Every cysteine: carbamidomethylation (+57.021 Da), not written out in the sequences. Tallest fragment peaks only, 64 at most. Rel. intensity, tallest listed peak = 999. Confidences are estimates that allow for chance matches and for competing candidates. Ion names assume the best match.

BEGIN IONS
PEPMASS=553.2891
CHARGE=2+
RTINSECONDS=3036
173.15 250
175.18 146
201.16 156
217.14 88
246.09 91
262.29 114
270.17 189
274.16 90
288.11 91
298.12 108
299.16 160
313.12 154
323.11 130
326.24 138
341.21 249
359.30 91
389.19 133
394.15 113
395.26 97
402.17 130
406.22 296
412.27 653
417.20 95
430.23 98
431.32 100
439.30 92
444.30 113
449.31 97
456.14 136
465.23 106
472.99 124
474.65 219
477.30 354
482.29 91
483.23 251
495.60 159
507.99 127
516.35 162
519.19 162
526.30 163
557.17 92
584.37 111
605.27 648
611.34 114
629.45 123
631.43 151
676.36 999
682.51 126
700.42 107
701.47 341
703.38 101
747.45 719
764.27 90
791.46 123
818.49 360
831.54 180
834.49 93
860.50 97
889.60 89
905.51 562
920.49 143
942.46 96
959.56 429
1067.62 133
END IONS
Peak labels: 246.09 = y(2) +VK, 406.22 = y(3) +C, 477.30 = y(4) +A, 605.27 = y(5) +Q, 676.36 = y(6) +A, 747.45 = y(7) +A, 818.49 = y(8) +A, 905.51 = y(9) +S, 201.16 = b(2) +SL, 288.11 = b(3) +S, 359.30 = b(4) +A, 430.23 = b(5) +A, 629.45 = b(7) +AQ, 700.42 = b(8) +A, 860.50 = b(9) +C, 959.56 = b(10) +V, 389.19 = y(3)-NH3, 270.17 = b(3)-H2O, 341.21 = b(4)-H2O, 412.27 = b(5)-H2O, 483.23 = b(6)-H2O, 611.34 = b(7)-H2O, 942.46 = b(10)-NH3, 173.15 = a(2)
Proposed peptide: SLSAAAQACVK
P(correct): 99%
Other candidates: none
Modifications: only the fixed ones
Formula: C45H80N14O16S
Calculated mass: 1104.5597 Da
Matched intensity: 58%
Order not shown by the fragments: S1-L2

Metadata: This sample is of Leishmania donovani origin. Sample conditions: strain: HU3; material: promastigote cells; time: mid-logarithmic growth phase; medium: RPMI with 10% fetal bovine serum and hemin. Protease for the digest: trypsin. Analysis was carried out on LTQ Orbitrap Velos. MS2 resolution: low (0.5 m/z tolerance).